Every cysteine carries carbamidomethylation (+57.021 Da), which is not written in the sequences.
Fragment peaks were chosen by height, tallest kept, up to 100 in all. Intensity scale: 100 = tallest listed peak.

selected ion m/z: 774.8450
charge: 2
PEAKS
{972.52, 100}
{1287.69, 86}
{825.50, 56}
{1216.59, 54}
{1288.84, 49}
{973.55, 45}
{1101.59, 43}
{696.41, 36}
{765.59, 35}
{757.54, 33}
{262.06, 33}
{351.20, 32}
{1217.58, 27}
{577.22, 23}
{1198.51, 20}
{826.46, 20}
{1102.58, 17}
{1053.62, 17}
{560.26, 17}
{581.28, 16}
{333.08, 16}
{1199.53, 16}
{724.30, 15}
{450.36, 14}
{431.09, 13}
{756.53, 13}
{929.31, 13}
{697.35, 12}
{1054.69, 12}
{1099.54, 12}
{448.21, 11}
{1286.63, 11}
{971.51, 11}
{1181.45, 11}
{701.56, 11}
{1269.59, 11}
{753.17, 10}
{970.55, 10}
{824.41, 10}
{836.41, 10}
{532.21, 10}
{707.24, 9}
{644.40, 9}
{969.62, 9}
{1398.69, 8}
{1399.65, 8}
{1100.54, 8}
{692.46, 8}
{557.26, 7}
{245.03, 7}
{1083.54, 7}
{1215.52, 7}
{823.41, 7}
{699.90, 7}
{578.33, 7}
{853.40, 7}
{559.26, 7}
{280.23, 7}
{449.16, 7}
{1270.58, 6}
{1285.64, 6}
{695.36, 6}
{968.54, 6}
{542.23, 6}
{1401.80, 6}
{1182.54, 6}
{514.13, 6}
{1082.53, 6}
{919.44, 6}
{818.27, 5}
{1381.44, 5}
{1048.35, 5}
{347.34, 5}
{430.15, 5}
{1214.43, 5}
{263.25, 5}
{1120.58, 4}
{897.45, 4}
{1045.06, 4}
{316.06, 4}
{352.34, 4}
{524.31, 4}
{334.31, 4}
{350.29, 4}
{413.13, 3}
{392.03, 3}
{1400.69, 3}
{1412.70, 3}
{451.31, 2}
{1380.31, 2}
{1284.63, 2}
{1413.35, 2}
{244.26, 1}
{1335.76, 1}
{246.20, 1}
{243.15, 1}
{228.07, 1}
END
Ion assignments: y2 (280.23); y3 (351.20); y4 (450.36); y5 (581.28); y6 (696.41); y7 (825.50); y8 (972.52); y9 (1101.59); y10 (1216.59); y11 (1287.69); y11²⁺ (644.40); y12 (1401.80); y12²⁺ (701.56); b2 (262.06); b3 (333.08); b4 (448.21); b5 (577.22); b6 (724.30); b7 (853.40); b8 (968.54); b9 (1099.54); b10 (1198.51); b11 (1269.59); b12 (1398.69); y9-H2O (1083.54); b4-H2O (430.15); b4-NH3 (431.09); b5-H2O (559.26); b5-NH3 (560.26); b6-NH3 (707.24); b7-NH3 (836.41); b9-NH3 (1082.53); b10-NH3 (1181.45); precursor-H2O²⁺ (765.59); y3 iso1 (352.34); y4 iso1 (451.31); b5 iso1 (578.33); y6 iso1 (697.35); y7 iso1 (826.46); y8 iso1 (973.55); b9 iso1 (1100.54); y9 iso1 (1102.58); b10-NH3 iso1 (1182.54); y10 iso1 (1217.58); y11 iso1 (1288.84); b12 iso1 (1399.65)
Top hit: FNADEFEDMVAEK[Label:2H(4)]
P(correct): 99%
Modified residues: a SILAC label on K13; Calculated mass: 1547.6752 Da; Matched intensity: 74%; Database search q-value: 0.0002; Protein match: Large ribosomal subunit protein uL16 (RPL10, P27635); Position in protein: 176-188; Protein's organism: Homo sapiens; Precursor neutral mass: 1547.675 Da; Stretches of unproven order: none

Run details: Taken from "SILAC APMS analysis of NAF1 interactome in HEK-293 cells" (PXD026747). Origin (species): Homo sapiens. Sample conditions: strain: Flp-In T-REx 293; material: cells; time: 3 h induction. Cleaved with trypsin. Measured on LTQ Orbitrap Elite. Fragment masses are of low resolution, good to about 0.5 m/z.